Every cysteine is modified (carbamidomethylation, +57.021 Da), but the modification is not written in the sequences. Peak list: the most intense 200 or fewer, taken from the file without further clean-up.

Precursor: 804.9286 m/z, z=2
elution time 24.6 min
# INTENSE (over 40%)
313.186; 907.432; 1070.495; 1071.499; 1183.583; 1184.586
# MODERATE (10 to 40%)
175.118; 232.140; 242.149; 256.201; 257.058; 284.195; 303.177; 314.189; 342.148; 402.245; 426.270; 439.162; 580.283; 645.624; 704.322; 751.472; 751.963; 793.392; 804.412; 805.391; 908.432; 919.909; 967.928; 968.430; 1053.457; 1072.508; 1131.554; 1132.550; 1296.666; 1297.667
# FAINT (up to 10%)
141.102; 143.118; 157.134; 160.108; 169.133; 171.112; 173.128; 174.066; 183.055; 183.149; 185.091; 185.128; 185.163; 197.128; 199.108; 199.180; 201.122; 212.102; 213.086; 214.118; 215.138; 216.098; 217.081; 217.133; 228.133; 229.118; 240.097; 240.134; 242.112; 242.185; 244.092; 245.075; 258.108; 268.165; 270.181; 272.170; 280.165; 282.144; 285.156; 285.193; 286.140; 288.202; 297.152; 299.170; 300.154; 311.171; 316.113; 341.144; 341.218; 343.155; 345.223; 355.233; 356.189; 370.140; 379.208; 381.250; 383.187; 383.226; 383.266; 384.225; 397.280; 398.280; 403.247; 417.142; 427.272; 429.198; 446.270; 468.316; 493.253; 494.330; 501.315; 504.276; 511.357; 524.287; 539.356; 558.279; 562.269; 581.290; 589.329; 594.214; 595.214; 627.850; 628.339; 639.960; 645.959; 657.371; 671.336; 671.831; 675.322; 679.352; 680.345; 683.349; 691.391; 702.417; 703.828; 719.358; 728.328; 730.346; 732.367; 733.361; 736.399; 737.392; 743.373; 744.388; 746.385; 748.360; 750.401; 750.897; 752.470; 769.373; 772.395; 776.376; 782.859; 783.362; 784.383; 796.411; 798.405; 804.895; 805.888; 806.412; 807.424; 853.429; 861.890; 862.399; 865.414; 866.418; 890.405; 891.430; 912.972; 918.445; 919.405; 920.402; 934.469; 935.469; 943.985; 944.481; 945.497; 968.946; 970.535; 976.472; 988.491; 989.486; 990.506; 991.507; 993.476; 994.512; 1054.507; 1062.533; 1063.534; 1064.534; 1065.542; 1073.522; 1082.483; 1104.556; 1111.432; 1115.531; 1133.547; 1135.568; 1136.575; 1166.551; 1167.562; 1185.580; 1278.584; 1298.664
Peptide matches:
1. [+42.0106]-AAKLLYNNVSNFGR (prob. 99%)
Modifications: acetylation on the N-terminus | Calculated monoisotopic mass: 1607.8420 Da | Precursor error: +0.4 ppm | Bond coverage: 12 of 13 | Protein's organism: Homo sapiens
Annotation: 175.118 = y1, 185.091 = b2, 214.118 = int NV, 232.140 = y2, 242.185 = int KL, 285.193 = a3, 313.186 = b3, 314.189 = b3 M+1, 379.208 = y3, 426.270 = b4, 427.272 = b4 M+1, 493.253 = y4, 511.357 = a5, 539.356 = b5, 562.269 = y5-H2O, 580.283 = y5, 581.290 = y5 M+1, 679.352 = y6, 702.417 = b6, 793.392 = y7, 796.411 = precursor-NH3²⁺, 890.405 = y8-NH3, 907.432 = y8, 908.432 = y8 M+1, 1070.495 = y9, 1071.499 = y9 M+1, 1072.508 = y9 M+2, 1166.551 = y10-NH3, 1167.562 = y10-NH3 M+1, 1183.583 = y10, 1184.586 = y10 M+1, 1185.580 = y10 M+2, 1296.666 = y11, 1297.667 = y11 M+1, 1298.664 = y11 M+2

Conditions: The sample comes from Homo sapiens. Sample conditions: run type: fraction series; strain: Jurkat; material: cell lysate; extract: ubiquitinated peptides (COFRADIC enrichment); method: Q Exactive. MS/MS fragmentation: HCD.